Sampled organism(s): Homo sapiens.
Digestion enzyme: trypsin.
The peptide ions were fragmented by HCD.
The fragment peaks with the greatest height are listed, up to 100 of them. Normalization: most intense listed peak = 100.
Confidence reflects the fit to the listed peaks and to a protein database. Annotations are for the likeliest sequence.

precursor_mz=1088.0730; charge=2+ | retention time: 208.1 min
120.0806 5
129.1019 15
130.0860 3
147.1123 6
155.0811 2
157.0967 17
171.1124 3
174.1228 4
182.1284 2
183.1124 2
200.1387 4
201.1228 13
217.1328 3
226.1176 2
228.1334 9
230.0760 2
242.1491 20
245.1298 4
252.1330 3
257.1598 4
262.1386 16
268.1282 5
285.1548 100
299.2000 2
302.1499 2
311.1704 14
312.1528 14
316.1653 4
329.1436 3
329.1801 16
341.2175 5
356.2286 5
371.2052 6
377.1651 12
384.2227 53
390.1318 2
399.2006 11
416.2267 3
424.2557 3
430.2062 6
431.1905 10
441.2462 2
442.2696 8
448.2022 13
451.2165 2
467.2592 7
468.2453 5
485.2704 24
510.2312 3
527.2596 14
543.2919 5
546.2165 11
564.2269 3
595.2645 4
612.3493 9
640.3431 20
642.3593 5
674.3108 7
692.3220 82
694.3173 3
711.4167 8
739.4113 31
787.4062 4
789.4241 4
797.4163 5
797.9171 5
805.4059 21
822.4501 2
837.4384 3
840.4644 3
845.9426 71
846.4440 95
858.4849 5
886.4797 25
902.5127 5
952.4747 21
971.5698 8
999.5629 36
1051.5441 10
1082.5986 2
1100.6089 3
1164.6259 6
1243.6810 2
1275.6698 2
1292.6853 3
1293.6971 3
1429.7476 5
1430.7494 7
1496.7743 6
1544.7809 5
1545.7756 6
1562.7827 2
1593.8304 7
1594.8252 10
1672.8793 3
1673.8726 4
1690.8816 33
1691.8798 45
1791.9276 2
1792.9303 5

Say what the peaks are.
- imm F, 120.0806
- a1, 129.1019
- y1-NH3, 130.0860
- y1, 147.1123
- int PG, 155.0811
- b1, 157.0967
- int VT-H2O, 183.1124
- int QV-CO, 200.1387
- int VT, 201.1228
- int PF-CO, 217.1328
- int QV, 228.1334
- int QL, 242.1491
- int PF, 245.1298
- int PPG, 252.1330
- a2, 257.1598
- y2, 262.1386
- b2-NH3, 268.1282
- b2, 285.1548
- int PGF, 302.1499
- int QVT-H2O, 311.1704
- int PFA, 316.1653
- int QVT, 329.1801
- int QLV, 341.2175
- a3, 356.2286
- y3, 377.1651
- b3, 384.2227
- int PPGF, 399.2006
- int PGFQ, 430.2062
- int PFAD, 431.1905
- y4, 448.2022
- b4-H2O, 467.2592
- b4-NH3, 468.2453
- b4, 485.2704
- int PPGFQ, 527.2596
- int PGFQL, 543.2919
- int PFADD, 546.2165
- y5, 595.2645
- int PPGFQL, 640.3431
- int PGFQLV, 642.3593
- y6-H2O, 674.3108
- y6, 692.3220
- y14²⁺, 797.4163
- y14²⁺ 13C, 797.9171
- y7, 805.4059
- y15²⁺, 845.9426
- y15²⁺ 13C, 846.4440
- y8, 952.4747
- y9, 1051.5441
- y10, 1164.6259
- y11, 1292.6853
- y11 13C, 1293.6971
- y13, 1496.7743
- y14, 1593.8304
- y14 13C, 1594.8252
- y15-H2O, 1672.8793
- y15-H2O 13C, 1673.8726
- y15, 1690.8816
- y15 13C, 1691.8798
- y16, 1791.9276
- y16 13C, 1792.9303

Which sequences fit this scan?
- [Carbamyl]-IQVTPPGFQLVFLPFADDK (prob. 99%)

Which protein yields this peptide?
X-ray repair cross-complementing protein 6 (XRCC6, P12956), residues 425 to 443.